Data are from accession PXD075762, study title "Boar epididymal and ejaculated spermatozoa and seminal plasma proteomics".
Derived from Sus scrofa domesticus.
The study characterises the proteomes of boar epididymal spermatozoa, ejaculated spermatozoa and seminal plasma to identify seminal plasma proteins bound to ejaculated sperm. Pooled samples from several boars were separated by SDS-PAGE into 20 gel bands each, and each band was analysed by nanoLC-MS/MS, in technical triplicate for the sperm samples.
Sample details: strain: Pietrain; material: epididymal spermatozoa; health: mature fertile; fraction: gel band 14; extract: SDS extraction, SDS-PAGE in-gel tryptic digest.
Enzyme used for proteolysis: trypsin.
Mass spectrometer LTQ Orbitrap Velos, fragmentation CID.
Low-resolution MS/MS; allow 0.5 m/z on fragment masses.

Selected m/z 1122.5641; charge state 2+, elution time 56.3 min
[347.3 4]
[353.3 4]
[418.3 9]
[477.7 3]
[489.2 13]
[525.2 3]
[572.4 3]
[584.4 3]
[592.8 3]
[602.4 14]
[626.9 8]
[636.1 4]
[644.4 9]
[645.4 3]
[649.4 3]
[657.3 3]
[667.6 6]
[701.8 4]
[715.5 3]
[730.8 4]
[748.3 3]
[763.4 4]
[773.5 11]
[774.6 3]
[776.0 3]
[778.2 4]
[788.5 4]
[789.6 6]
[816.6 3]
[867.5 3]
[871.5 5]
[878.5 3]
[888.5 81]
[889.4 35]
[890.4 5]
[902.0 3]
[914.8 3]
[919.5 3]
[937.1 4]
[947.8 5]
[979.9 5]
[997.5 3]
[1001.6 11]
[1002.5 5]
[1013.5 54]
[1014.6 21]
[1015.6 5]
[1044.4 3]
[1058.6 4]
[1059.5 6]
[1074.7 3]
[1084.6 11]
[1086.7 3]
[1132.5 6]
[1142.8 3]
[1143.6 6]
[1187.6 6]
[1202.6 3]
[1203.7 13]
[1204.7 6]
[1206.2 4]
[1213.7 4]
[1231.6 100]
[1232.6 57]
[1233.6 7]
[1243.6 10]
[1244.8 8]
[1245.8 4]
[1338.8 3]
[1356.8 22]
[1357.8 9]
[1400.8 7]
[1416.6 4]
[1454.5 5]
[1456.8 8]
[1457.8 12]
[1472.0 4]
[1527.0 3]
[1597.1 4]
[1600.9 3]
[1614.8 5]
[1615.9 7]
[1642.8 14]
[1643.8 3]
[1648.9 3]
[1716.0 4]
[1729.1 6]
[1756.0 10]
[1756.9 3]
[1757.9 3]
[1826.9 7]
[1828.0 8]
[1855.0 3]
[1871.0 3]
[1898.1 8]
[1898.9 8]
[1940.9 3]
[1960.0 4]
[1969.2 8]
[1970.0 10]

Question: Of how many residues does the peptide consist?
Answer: Peptide length = 20 residues.

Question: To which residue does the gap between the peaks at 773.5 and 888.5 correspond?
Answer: A gap of 115.0 fits aspartate (D), residue mass 115.0.

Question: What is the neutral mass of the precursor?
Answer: 2243.114 Da, i.e. (m/z − 1.00728) × 2.

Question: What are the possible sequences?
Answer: VWSRDEDITEPQSVLAAAEK
Confidence in the match: 0.99

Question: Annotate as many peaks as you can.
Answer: b10 = 1231.6, b7 = 888.5, b10 iso1 = 1232.6, y10 = 1013.5, b7 iso1 = 889.4, y13 = 1356.8, y10 iso1 = 1014.6, b14 = 1642.8, y6 = 602.4, a10 = 1203.7, y5 = 489.2, b6 = 773.5, b8 = 1001.6, b9-H2O = 1084.6, b15 = 1756.0, b18 iso1 = 1970.0, y12 = 1243.6, y13 iso1 = 1357.8, y4 = 418.3, b5 = 644.4, b12 = 1456.8, b17 iso1 = 1898.9, y12 iso1 = 1244.8, b16 iso1 = 1828.0, b17 = 1898.1, b18 = 1969.2, b16 = 1826.9, a14 = 1614.8, b8 iso1 = 1002.5, b7-NH3 = 871.5, y3 = 347.3, y16 = 1716.0, y8 = 788.5, y6-H2O = 584.4, y11 = 1142.8, b14 iso1 = 1643.8, y17-NH3 = 1855.0, y13-H2O = 1338.8, y15 = 1600.9, b15 iso1 = 1756.9, b6 iso1 = 774.6, b5 iso1 = 645.4

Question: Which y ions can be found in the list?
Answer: y3, y4, y5, y6, y8, y10, y11, y12, y13, y15 and y16.

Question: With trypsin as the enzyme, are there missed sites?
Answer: The missed-cleavage count is 1, with no cut after R4.

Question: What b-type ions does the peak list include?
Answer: b5, b6, b7, b8, b10, b12, b14, b15, b16, b17 and b18.

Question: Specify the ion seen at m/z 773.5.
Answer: Ion: b6. m/z: 773.5. Corresponds to the first 6 residues (VWSRDE), charge 1+.